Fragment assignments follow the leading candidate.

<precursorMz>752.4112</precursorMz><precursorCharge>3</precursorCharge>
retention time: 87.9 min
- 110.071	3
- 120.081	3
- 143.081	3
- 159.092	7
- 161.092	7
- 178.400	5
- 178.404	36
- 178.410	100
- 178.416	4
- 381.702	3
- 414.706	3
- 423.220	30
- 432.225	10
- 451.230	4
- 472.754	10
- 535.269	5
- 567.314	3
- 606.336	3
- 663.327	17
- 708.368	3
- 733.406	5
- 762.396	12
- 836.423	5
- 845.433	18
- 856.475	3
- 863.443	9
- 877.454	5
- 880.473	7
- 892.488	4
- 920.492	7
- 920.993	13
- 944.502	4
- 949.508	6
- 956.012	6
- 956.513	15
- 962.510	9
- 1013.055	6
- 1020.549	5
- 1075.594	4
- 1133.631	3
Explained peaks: 161.092 -> y2, 535.269 -> b2, 663.327 -> b3, 762.396 -> b4, 863.443 -> b5, 962.510 -> b6, 1075.594 -> b7, 920.492 -> b15(2+), 956.012 -> b16(2+), 143.081 -> y2-H2O, 845.433 -> b5-H2O, 944.502 -> b6-H2O, 451.230 -> LHEA internal, 110.071 -> immonium H, 920.993 -> b15(2+) iso1
Candidates:
1. [TMTpro]-DDQVTVIGAGVTLHEALAAA: 90%
Calculated mass: 2254.2130 Da | Matched intensity: 30% | Backbone bonds with an ion: 9 of 19 | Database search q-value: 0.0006 | Taxon: Homo sapiens | Measured neutral mass: 2254.212 Da | Peptide ends: one end was not made by the enzyme | Order not fixed by the main ion series: D1-D2, G8-E15, L17-A18

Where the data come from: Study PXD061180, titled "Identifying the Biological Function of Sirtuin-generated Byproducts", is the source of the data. Species of origin: Homo sapiens. Recorded for this sample: strain: HCT116; material: cell lysate; extract: soluble fraction after 48-58 °C heat gradient; multiplexed treatments: water control, O-acetyl-ADP-ribose, ADP-ribose, nicotinamide, NAD, AMP (1 mM each). The protease used was trypsin. Fragmentation by HCD; spectra measured on Orbitrap Fusion Lumos.